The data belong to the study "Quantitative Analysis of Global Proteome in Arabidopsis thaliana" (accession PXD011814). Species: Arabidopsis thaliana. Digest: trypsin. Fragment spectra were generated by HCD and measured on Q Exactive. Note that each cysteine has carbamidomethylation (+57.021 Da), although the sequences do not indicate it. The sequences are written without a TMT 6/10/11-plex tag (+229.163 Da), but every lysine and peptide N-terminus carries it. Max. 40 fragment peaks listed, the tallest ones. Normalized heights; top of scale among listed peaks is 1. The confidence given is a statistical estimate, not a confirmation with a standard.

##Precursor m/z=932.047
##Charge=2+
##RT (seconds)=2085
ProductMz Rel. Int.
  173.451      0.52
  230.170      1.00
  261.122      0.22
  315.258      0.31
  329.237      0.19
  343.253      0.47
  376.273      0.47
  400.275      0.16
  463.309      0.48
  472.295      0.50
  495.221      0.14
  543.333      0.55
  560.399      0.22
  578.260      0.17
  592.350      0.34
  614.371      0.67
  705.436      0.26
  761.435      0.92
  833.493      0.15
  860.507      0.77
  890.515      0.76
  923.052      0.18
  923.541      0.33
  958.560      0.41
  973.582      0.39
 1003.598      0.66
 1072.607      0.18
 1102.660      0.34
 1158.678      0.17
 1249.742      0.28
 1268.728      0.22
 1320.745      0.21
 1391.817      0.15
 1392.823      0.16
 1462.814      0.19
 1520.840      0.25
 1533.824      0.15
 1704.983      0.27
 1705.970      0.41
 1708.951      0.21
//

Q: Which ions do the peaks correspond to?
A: 230.170 = tag ion; 761.435 = b5; 860.507 = b6; 890.515 = y6; 614.371 = b4; 1003.598 = y7; 543.333 = b3; 472.295 = b2; 463.309 = y2; 343.253 = b1; 376.273 = y1; 973.582 = b7; 592.350 = y3; 1102.660 = y8; 923.541 = prec-NH3++; 315.258 = a1; 1249.742 = y9; 705.436 = y4; 1520.840 = y12; 923.052 = prec-H2O++; 1158.678 = b9; 1392.823 = y11 13C; 833.493 = y5; 1391.817 = y11

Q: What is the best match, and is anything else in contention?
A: IEAAFVLGQLESK
Match probability: 90%

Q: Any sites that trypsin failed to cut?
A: There are none.